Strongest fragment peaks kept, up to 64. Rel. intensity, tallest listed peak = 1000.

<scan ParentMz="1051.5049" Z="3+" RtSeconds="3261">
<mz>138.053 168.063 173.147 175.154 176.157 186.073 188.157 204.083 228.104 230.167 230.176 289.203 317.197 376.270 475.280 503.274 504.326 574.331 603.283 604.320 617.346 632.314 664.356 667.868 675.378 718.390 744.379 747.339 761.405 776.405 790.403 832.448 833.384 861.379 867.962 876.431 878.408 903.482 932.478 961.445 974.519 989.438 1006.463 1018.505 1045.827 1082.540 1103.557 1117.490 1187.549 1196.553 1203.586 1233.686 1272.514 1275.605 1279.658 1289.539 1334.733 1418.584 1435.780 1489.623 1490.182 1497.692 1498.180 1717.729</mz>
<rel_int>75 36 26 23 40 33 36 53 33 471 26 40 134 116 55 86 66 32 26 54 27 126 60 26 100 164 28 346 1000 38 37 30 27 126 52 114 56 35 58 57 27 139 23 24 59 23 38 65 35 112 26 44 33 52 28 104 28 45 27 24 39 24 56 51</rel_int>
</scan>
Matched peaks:
376.270	y1 +K[TMT6plex]
504.326	y2 +Q
664.356	y3 +C[Carbamidomethyl]
761.405	y4 +P
876.431	y5 +D
1233.686	y6 +K[TMT6plex]
617.346	y6++
1334.733	y7 +T
667.868	y7++
1435.780	y8 +T
718.390	y8++
832.448	y10++ +LD
867.962	y11++ +A
932.478	y12++ +E
1018.505	y14++ +GD
1082.540	y15++ +Q
1203.586	y17++ +NQ
317.197	b1 +[TMT6plex]-S
503.274	b2 +W
632.314	b3 +E
747.339	b4 +D
861.379	b5 +N
989.438	b6 +Q
1117.490	b7 +Q
1289.539	b9 +GD
1418.584	b10 +E
1489.623	b11 +A
1717.729	b13 +LD
1196.553	b17++
744.379	y4-NH3
1272.514	b9-NH3
1187.549	b17-H2O++
289.203	a1
475.280	a2
604.320	a3
833.384	a5
961.445	a6
1045.827	p-NH3+++
574.331	internal TK[TMT6plex]D
675.378	internal DTTK[TMT6plex]
230.167	whole tag
Assignment: [TMT6plex]-SWEDNQQGDEALDTTK[TMT6plex]DPC[Carbamidomethyl]QK[TMT6plex]
P(correct): 0.99
Modifications: a TMT 6/10/11-plex tag on the N-terminus, a TMT 6/10/11-plex tag on K16, carbamidomethylation on C19 and a TMT 6/10/11-plex tag on K21
Formula: C124[13C]12H213N32[15N]3O48S
Matched intensity: 83%
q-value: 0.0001
Protein: Testican-2 (Spock2, Q9ER58)
Location: 72-92
Species: Mus musculus

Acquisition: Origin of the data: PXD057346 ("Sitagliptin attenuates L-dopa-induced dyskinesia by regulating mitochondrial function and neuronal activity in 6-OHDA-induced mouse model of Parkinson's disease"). The sample under study is from Mus musculus. Sample conditions: run type: fraction series; material: striatum; mixed conditions: vehicle + L-dopa and sitagliptin + L-dopa; fraction: fraction 01. For digestion, trypsin was used. Instrument: Orbitrap Exploris 240; fragmentation: HCD.